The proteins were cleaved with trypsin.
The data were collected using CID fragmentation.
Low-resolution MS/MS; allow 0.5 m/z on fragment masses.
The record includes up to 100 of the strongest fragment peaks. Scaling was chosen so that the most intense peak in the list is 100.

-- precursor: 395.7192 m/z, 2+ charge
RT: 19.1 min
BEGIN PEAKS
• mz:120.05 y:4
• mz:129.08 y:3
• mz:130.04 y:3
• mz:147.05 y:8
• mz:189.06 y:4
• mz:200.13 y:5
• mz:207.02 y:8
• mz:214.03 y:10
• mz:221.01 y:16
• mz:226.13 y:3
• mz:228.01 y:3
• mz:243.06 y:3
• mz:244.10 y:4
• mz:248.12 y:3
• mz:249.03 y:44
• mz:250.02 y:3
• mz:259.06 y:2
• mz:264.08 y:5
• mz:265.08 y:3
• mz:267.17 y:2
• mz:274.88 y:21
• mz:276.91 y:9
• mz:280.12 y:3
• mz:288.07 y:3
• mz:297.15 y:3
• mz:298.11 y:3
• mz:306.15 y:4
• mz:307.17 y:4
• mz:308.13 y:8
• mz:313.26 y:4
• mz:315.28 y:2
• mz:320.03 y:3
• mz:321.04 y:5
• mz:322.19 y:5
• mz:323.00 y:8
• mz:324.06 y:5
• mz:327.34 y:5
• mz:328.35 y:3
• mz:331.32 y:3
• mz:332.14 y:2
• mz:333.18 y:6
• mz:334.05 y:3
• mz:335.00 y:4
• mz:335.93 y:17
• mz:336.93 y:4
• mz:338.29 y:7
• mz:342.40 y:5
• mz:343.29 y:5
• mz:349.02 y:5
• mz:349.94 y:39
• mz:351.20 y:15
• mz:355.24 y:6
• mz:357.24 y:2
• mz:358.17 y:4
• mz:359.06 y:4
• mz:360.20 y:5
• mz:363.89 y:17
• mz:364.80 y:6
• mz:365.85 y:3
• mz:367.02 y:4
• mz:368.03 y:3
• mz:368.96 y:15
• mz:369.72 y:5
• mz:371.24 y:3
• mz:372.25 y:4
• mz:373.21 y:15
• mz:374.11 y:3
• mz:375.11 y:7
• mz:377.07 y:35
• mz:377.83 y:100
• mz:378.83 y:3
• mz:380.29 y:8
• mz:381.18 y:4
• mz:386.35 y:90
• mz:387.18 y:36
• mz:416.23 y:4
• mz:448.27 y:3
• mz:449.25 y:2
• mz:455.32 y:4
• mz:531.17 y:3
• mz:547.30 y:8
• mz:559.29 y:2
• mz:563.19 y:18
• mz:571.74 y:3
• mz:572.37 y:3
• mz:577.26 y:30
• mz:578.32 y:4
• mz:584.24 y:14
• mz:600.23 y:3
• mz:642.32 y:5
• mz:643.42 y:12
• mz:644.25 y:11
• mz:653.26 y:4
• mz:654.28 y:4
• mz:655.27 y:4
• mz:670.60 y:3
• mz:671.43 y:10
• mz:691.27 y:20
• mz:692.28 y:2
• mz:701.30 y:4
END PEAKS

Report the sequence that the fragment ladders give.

Neutral precursor mass: 789.424 Da, from m/z 395.7192 at charge 2+.

Beginning at water plus a proton (19.018), read the y ions from the C-terminus:
y1 120.05: +101.03 = T
y2 207.02: +86.97 = S
y3 335.93: +128.91 = E
y5 577.26: +241.33 = a gap that may be K/Q + L/I (this step gives no order)
y6 691.27: +114.01 = N
The whole peptide (MH+) lies 99.16 above the last y ion, matching V

b ladder from the N-terminus, baseline proton = 1.007:
b2 214.03: +213.02 = a gap that may be G + R, or N + V (this step gives no order)
b ion 584.24: +370.21 = a stretch of undetermined residues
b ion 671.43: +87.19 = S
Whole peptide (MH+, less water) minus the last b ion: 100.99 = T

Sequence with mass gaps: VN(241.33 Da)EST.

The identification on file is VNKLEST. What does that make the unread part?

The gap of 241.33 is KL, calculated 241.179.
Calculated mass 789.423 Da; observed 789.424 Da.

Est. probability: 98%
Matched peaks:
  120.05 y1
  189.06 y2-18
  207.02 y2
  214.03 b2
  335.93 y3
  386.35 precursor-18^2
  577.26 y5
  578.32 y5 iso1
  584.24 b5
  653.26 b6-18
  654.28 b6-17
  671.43 b6
  691.27 y6
  692.28 y6 iso1